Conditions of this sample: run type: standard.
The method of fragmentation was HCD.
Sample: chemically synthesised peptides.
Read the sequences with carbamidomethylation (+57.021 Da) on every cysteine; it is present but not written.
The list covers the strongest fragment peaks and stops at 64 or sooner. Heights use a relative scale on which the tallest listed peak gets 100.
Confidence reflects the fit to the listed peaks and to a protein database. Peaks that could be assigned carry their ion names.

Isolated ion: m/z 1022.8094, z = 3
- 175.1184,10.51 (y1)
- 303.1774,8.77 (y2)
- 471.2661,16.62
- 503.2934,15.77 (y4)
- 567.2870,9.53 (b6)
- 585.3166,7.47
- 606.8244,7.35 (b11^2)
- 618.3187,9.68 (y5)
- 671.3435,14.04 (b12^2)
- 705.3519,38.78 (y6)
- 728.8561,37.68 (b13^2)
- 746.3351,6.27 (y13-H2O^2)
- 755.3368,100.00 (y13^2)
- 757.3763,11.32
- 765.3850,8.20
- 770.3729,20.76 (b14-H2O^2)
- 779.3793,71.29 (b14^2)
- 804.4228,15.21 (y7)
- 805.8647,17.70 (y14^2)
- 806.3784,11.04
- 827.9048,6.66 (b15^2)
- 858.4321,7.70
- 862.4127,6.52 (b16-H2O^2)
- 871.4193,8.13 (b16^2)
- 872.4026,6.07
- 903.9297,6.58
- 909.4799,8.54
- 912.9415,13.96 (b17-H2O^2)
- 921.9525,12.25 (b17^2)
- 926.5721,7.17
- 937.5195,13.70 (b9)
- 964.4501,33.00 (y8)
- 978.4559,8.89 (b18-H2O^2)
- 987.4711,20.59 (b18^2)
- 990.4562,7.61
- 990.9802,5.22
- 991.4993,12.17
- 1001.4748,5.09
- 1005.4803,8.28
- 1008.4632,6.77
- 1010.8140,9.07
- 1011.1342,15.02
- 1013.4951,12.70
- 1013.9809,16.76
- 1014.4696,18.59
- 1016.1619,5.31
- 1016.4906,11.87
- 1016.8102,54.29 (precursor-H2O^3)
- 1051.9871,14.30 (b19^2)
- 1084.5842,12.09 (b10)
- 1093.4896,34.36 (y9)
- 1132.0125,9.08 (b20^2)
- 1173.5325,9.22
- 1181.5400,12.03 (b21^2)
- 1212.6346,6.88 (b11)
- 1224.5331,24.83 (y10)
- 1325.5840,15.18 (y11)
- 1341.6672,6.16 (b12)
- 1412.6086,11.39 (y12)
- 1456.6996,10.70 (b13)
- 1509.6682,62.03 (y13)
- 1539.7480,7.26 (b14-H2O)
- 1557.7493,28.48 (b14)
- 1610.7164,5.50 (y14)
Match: TGASHLKELFQEDTPSTMECVSDSLQR
P(correct): 99%
PTMs: only the fixed ones
Calculated mass: 3065.4070 Da
Precursor mass error: -0.2 ppm
Intensity explained: 78%
Precursor neutral mass: 3065.406 Da